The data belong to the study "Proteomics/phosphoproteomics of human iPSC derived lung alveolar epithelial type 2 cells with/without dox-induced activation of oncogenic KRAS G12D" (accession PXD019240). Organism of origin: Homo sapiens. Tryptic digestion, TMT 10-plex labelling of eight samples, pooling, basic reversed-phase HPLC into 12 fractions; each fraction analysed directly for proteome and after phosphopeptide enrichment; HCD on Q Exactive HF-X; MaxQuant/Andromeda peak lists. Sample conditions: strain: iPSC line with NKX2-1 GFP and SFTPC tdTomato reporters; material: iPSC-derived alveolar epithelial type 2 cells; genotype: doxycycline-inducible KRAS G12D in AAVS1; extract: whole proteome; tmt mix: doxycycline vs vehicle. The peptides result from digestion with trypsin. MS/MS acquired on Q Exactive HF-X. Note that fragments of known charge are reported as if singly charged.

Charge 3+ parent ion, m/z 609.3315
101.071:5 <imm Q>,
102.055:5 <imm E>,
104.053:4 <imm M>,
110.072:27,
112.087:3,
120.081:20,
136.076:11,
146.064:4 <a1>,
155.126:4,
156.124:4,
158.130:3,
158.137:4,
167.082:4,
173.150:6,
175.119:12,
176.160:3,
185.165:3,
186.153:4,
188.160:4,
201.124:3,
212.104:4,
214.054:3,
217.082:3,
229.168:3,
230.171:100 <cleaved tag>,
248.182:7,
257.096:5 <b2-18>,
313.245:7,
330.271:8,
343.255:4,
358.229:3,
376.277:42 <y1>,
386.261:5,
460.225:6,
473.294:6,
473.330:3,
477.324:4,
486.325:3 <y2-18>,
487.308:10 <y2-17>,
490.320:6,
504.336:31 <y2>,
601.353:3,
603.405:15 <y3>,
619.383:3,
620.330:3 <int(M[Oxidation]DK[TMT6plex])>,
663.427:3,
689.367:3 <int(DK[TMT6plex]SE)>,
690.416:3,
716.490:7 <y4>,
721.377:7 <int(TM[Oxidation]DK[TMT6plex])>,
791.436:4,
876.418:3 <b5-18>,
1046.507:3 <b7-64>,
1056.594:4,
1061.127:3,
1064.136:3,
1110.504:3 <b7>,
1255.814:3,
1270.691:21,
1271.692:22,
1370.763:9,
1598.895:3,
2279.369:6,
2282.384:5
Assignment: [Acetyl]-MTM[Oxidation]DK[TMT6plex]SELVQK[TMT6plex]
Reliability: 85%
Lower-ranked matches: [Acetyl]-M[Oxidation]TMDK[TMT6plex]SELVQK[TMT6plex] 5%
Molecular formula: C72[13C]8H138N16[15N]2O25S2 | Precursor mass error: -0.2 ppm | Bond coverage: 4 of 10 | Protein: 14-3-3 protein beta/alpha (YWHAB, P31946) | Taxon: Homo sapiens